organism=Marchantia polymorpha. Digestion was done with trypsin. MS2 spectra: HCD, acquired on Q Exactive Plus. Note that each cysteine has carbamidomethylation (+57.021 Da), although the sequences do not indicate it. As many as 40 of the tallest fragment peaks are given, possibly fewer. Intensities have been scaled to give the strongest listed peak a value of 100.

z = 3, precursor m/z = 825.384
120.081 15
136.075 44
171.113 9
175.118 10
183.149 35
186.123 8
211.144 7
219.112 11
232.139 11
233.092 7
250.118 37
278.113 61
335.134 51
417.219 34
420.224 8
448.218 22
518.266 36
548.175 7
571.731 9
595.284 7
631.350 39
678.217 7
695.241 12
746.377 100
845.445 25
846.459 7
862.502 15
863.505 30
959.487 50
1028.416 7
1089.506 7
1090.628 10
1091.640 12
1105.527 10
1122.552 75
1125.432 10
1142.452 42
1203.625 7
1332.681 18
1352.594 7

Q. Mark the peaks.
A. 175.12: y1 +R, 232.14: y2 +G, 417.22: y4 +GQ, 518.27: y5 +T, 631.35: y6 +L, 746.38: y7 +D, 845.45: y8 +V, 959.49: y9 +N, 1122.55: y10 +Y, 1332.68: y12 +PI, 278.11: b2 +NY, 335.13: b3 +G, 448.22: b4 +I, 595.28: b5 +F, 1028.42: b9, 1142.45: b10 +N, 1352.59: b12 +PI, 1105.53: y10-NH3, 1125.43: b10-NH3, 250.12: a2, 420.22: a4, 171.11: internal GI, 183.15: internal PI-CO, 211.14: internal PI, 120.08: F immonium, 136.08: Y immonium

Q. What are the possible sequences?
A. {"NYGIFGNDM[+15.9949]NPIYNVDLTGQGR": "99%"}

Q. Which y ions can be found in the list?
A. y1, y2, y4, y5, y6, y7, y8, y9, y10 and y12.